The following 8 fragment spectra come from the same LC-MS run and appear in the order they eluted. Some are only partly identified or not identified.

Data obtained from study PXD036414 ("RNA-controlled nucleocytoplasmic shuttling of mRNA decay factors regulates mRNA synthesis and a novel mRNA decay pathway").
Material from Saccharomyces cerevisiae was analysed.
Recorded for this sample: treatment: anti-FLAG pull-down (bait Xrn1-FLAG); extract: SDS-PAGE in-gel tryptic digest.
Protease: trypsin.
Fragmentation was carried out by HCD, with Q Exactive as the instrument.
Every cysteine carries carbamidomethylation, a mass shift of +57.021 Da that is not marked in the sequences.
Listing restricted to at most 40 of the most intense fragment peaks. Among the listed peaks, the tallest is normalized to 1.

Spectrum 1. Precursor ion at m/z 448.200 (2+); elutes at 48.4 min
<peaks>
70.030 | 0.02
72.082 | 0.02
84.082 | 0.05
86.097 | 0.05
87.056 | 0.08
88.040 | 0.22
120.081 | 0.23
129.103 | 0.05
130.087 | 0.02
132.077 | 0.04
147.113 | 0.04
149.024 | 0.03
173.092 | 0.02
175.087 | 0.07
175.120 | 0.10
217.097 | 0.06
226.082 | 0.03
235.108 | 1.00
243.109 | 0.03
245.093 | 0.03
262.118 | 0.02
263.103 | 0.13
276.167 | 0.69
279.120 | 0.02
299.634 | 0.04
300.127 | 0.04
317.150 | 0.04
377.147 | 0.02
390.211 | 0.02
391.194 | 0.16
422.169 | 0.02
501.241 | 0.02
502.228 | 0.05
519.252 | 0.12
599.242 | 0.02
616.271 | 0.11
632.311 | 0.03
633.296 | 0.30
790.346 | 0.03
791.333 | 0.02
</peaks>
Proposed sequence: DFNQN(deam)TR
P(correct): 0.99
Modifications: deamidation on N5
Fragment assignments:
- 175.120: y1
- 276.167: y2
- 391.194: y3
- 519.252: y4
- 633.296: y5
- 317.150: y5²⁺
- 263.103: b2
- 377.147: b3
- 501.241: y4-H2O
- 502.228: y4-NH3
- 616.271: y5-NH3
- 245.093: b2-H2O
- 88.040: a1
- 235.108: a2
- 243.109: int. NQ
- 262.118: int. FN
- 87.056: N immonium
- 120.081: F immonium

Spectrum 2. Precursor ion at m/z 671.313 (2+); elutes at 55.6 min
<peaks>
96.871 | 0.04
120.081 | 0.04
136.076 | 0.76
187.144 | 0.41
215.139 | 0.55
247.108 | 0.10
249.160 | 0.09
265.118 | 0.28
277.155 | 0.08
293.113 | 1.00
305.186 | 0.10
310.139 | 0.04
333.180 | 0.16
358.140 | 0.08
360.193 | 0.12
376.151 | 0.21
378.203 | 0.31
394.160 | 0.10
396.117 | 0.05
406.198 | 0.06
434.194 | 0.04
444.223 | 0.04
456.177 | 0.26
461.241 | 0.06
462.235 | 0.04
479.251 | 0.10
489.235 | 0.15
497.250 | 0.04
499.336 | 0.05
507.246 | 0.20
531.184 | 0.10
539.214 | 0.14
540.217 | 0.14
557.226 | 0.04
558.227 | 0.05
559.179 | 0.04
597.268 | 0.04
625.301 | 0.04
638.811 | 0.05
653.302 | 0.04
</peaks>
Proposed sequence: FTDM(ox)SEDVRPK via the M+1 peak
P(correct): 0.35
Fragment assignments:
- 499.336: y4
- 489.235: y8²⁺
- 597.268: y10²⁺
- 540.217: b9-H2O²⁺
- 638.811: precursor-CH4SO²⁺
- 120.081: F immonium

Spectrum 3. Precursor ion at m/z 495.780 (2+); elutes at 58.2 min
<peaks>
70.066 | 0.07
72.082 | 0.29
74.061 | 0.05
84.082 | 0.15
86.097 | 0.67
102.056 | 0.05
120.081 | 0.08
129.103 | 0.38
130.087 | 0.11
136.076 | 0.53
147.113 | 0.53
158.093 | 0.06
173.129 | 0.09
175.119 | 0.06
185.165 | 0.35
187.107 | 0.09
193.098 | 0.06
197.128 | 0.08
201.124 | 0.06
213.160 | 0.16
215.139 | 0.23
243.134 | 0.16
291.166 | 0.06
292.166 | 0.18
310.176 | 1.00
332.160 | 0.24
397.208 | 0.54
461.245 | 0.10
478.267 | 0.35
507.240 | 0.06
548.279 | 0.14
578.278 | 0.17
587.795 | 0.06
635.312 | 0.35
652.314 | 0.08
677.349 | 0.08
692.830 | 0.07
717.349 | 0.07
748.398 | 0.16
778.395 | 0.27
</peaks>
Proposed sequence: VLTVASQ(deam)SGK
P(correct): 0.95
Modifications: deamidation on Q7
Fragment assignments:
- 147.113: y1
- 291.166: y3
- 507.240: y5
- 578.278: y6
- 677.349: y7
- 778.395: y8
- 213.160: b2
- 129.103: y1-H2O
- 130.087: y1-NH3
- 187.107: y2-NH3
- 185.165: a2
- 72.082: V immonium
- 74.061: T immonium
- 84.082: K-NH3 immonium
- 86.097: L/I immonium

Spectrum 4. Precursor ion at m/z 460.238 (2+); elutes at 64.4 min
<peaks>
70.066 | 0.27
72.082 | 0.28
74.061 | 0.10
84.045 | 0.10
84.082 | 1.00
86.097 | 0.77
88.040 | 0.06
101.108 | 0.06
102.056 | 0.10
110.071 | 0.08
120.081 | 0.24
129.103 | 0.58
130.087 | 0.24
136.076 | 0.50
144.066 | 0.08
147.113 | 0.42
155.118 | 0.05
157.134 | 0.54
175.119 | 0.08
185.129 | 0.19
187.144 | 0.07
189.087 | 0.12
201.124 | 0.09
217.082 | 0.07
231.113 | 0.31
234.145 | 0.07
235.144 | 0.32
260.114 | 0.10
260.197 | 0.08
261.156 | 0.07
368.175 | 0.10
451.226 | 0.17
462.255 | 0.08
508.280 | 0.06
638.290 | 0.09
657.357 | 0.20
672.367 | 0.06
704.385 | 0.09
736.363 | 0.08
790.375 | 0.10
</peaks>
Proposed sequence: KDDNWLK via the M+1 peak
P(correct): 0.65
Fragment assignments:
- 147.113: y1
- 260.197: y2
- 790.375: y6
- 129.103: y1-H2O
- 130.087: y1-NH3
- 101.108: a1
- 451.226: precursor-NH3²⁺
- 84.082: K-NH3 immonium
- 86.097: L/I immonium
- 88.040: D immonium

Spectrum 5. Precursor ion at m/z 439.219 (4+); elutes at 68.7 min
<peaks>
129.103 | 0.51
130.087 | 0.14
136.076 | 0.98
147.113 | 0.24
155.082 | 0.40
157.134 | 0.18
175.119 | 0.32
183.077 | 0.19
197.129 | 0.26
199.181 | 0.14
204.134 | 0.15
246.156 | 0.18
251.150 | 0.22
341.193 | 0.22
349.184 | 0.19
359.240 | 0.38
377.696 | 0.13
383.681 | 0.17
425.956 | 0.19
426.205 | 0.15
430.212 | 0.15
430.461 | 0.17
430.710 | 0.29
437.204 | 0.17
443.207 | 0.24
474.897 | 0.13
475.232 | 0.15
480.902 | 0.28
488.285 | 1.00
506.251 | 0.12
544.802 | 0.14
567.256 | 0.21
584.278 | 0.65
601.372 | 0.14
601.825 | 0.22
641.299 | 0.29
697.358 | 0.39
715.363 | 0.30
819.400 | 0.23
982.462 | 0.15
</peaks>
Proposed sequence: unidentified

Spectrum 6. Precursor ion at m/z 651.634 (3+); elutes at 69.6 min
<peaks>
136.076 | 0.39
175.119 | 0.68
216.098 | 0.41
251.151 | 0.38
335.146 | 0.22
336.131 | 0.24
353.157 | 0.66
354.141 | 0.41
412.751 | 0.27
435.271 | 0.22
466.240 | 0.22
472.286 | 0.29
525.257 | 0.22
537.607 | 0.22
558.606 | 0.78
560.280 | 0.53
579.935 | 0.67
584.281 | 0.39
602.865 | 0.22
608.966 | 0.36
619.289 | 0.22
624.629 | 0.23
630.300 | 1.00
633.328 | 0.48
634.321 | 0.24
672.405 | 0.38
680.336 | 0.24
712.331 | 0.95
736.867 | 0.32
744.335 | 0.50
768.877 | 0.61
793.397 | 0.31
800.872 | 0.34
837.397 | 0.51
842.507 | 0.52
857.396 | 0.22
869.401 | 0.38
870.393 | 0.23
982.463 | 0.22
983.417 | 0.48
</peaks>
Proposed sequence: SQHLSGDEEIM(diox)MM(ox)LKR
P(correct): 0.15
Runners-up: SQHLSGDEEIM(diox)M(ox)MLKR - 0.15; SQHLSGDEEIMM(diox)M(ox)LKR - 0.10
The site of the modification is ambiguous.
Fragment assignments for the first candidate:
- 175.119: y1
- 857.396: y6
- 744.335: y12²⁺
- 800.872: y13²⁺
- 869.401: y14²⁺
- 579.935: y14³⁺
- 216.098: b2
- 353.157: b3
- 466.240: b4
- 983.417: b9
- 712.331: y12-CH4SO²⁺
- 768.877: y13-CH4SO²⁺
- 837.397: y14-CH4SO²⁺
- 335.146: b3-H2O
- 336.131: b3-NH3
- 630.300: precursor-CH4SO³⁺

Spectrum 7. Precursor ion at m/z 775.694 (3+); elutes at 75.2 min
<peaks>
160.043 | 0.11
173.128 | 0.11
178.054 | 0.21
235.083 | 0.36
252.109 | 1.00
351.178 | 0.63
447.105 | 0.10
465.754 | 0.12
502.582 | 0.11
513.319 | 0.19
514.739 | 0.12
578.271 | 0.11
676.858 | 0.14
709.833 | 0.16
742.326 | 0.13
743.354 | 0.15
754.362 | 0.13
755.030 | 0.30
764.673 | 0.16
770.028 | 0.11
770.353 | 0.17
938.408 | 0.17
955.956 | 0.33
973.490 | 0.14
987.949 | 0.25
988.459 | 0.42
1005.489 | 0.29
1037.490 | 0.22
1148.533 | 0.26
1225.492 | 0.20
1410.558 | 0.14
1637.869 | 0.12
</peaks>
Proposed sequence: NHVVVFM(ox)PEIDKETM(diox)GGSMR
P(correct): 0.25
Runners-up: NHVVVFM(ox)PEIDKETMGGSM(diox)R - 0.10
The site of the modification is ambiguous.
Fragment assignments for the first candidate:
- 514.739: y9²⁺
- 938.408: y16²⁺
- 987.949: y17²⁺
- 1037.490: y18²⁺
- 252.109: b2
- 351.178: b3
- 955.956: y17-CH4SO²⁺
- 1005.489: y18-CH4SO²⁺
- 235.083: b2-NH3
- 754.362: precursor-CH4SO³⁺
- 770.028: precursor-NH3³⁺
- 988.459: y17²⁺ M+1

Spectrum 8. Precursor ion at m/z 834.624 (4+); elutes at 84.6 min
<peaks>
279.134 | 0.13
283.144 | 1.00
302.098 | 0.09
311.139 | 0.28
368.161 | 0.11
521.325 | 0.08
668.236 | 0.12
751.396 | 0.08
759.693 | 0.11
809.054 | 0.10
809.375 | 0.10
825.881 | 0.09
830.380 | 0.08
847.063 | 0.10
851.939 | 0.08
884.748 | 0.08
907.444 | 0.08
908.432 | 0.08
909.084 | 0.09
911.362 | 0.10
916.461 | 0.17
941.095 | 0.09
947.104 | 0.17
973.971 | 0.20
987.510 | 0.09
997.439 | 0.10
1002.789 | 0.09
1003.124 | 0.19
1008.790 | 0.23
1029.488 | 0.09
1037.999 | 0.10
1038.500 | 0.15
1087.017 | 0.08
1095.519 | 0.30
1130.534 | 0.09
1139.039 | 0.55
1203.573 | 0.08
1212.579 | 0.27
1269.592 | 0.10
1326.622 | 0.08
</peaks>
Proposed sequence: FYGEDANNFSDQDETTHTFKEENVELVR via the M+1 peak
P(correct): 0.80
Runners-up: FYGEDAN(deam)NFSDQDETTHTFKEENVELVR - 0.05
Either deamidation, or the instrument picked a heavier isotope.
Fragment assignments for the first candidate:
- 987.510: y8
- 851.939: y14²⁺
- 916.461: y15²⁺
- 973.971: y16²⁺
- 1037.999: y17²⁺
- 1095.519: y18²⁺
- 1139.039: y19²⁺
- 759.693: y19³⁺
- 1212.579: y20²⁺
- 1269.592: y21²⁺
- 1326.622: y22²⁺
- 884.748: y22³⁺
- 908.432: y23³⁺
- 1008.790: y26³⁺
- 311.139: b2
- 368.161: b3
- 911.362: b8
- 907.444: y15-H2O²⁺
- 1029.488: y17-NH3²⁺
- 1087.017: y18-NH3²⁺
- 1130.534: y19-NH3²⁺
- 1203.573: y20-H2O²⁺
- 283.144: a2
- 302.098: int. GED
- 1038.500: y17²⁺ M+1